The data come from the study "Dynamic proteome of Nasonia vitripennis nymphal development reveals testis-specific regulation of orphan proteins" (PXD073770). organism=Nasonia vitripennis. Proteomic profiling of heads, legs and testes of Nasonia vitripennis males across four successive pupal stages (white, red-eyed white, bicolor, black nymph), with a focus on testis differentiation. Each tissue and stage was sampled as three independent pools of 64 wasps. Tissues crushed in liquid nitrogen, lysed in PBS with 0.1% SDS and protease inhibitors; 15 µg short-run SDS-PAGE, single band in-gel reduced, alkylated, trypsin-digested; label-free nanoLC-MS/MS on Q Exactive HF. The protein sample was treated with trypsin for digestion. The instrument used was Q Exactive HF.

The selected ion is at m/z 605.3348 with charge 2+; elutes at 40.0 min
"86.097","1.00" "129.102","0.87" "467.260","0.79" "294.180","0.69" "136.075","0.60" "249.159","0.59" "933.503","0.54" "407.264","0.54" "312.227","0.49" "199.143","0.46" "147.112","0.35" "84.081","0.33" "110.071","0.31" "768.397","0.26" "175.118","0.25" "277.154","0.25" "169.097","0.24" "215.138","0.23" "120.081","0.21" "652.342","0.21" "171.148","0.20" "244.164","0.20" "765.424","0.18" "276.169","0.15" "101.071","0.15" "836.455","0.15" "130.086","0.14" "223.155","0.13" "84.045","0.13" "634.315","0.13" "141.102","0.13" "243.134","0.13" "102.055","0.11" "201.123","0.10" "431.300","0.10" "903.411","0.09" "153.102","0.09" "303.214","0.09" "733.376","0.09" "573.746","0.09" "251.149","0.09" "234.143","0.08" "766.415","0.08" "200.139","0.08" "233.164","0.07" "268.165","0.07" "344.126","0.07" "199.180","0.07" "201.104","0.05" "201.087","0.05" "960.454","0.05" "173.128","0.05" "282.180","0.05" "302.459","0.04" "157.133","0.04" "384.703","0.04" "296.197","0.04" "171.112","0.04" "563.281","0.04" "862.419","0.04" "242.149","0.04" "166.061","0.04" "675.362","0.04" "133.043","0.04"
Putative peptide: YLPALGYEKR (very high)
Mods: none | Chemical formula: C57H88N14O15 | Calculated mass: 1208.6554 Da | Explained intensity: 36% | Measured neutral mass: 1208.655 Da | Stretches of unproven order: Y1-L2, G6-E8
Marked peaks: 175.118 y1, 303.214 y2, 652.342 y5, 765.424 y6, 836.455 y7, 467.260 y8(2+), 277.154 b2, 249.159 a2, 242.149 int(ALG), 282.180 int(LPA), 84.045 imm(E-H2O), 84.081 imm(K-NH3), 86.097 imm(L/I), 102.055 imm(E), 136.075 imm(Y)